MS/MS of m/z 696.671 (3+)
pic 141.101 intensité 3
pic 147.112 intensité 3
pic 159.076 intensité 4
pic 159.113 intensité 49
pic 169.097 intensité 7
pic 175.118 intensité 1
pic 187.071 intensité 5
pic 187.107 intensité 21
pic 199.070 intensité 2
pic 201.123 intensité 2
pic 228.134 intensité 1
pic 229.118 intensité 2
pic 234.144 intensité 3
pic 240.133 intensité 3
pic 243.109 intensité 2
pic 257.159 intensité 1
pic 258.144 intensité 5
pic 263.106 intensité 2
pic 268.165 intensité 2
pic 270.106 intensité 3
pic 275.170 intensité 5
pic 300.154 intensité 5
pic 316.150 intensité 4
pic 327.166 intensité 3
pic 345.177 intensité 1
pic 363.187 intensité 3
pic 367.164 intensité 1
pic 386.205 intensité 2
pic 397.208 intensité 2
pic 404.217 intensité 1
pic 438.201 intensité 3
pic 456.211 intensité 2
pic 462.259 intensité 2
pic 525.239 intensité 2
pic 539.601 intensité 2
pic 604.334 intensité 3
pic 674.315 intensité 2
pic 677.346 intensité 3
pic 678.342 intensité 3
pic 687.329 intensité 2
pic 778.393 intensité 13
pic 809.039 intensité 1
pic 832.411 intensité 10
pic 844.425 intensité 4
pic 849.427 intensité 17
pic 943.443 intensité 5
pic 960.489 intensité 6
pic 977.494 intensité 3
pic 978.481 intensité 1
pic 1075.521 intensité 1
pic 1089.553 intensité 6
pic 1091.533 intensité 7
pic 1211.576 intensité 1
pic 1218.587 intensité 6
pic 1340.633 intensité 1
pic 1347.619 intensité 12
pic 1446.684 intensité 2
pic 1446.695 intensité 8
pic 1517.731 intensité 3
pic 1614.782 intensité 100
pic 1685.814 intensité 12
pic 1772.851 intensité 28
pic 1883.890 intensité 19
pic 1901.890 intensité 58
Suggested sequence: SVESAPAVEEEKGEELEQK 0.99
Elemental formula: C87H142N22O37
Cleavages seen: 14 of 18
Protein: TP53-binding protein 1 (TP53BP1, Q12888)
Protein positions: 124-142
Precursor neutral mass: 2086.991 Da
Cleavage: one end was not made by the enzyme
Labelled peaks: {"147.112": "y1", "159.076": "internal-SA", "159.113": "a2", "169.097": "b2-H2O", "187.071": "internal-GE", "187.107": "b2", "201.123": "internal-VE-CO", "229.118": "internal-VE", "240.133": "internal-APA", "257.159": "y2-H2O", "258.144": "y2-NH3", "268.165": "internal-PAV", "275.170": "y2", "300.154": "internal-AVE", "316.150": "b3", "327.166": "internal-SAPA", "386.205": "y3-H2O", "397.208": "internal-PAVE", "404.217": "y3", "456.211": "b5-H2O", "674.315": "y11++", "832.411": "y7", "960.489": "y8", "1089.553": "y9", "1218.587": "y10", "1347.619": "y11", "1446.695": "y12", "1517.731": "y13", "1614.782": "y14", "1685.814": "y15", "1772.851": "y16", "1883.890": "y17-H2O", "1901.890": "y17"}

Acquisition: In terms of species, the sample is from Homo sapiens. Recorded for this sample: strain: HCT116; material: cells; treatment: doxorubicin and biotin; dose: doxorubicin 1 µM; biotin 50 µM; time: 24 h; medium: McCoy's 5A with dialyzed FBS; extract: streptavidin enrichment of biotinylated proteins. The digest was prepared with trypsin. MS instrument: Q Exactive. Where isotope peaks gave a fragment's charge, it was converted to its singly charged m/z.